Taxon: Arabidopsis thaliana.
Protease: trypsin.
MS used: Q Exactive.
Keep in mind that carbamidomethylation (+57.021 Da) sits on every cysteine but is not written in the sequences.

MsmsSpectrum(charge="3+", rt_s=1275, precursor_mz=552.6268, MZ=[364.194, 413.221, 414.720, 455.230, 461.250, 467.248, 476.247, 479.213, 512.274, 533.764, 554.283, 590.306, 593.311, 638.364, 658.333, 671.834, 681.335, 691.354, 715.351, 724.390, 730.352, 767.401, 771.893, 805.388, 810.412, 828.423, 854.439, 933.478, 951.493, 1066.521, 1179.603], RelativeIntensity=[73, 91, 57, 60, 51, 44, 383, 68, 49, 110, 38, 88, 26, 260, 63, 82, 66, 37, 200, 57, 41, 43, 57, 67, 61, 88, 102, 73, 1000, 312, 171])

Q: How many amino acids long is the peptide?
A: Number of residues: 14.

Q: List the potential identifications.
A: ILSYLDPSEPKHEK - confident

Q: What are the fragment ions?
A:
y3+ 413.221
y5+ 638.364
y6+ 767.401
y7+ 854.439
y8+ 951.493
y8++ 476.247
y9+ 1066.521
y9++ 533.764
y10+ 1179.603
y10++ 590.306
y11++ 671.834
y12++ 715.351
y13++ 771.893
y8-H2O+ 933.478
y8-H2O++ 467.248
internal SYLD 479.213

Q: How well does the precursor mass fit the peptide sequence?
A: m/z (calc) = 552.6262; error = +1.2 ppm.

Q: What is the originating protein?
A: Allene oxide synthase, chloroplastic (CYP74A, Q96242), residues 153 to 166; the same sequence is also encoded elsewhere (other genes: 3).

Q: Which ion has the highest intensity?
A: That peak, m/z 951.493, is y8+: the last 8 residues (PSEPKHEK), charge 1+.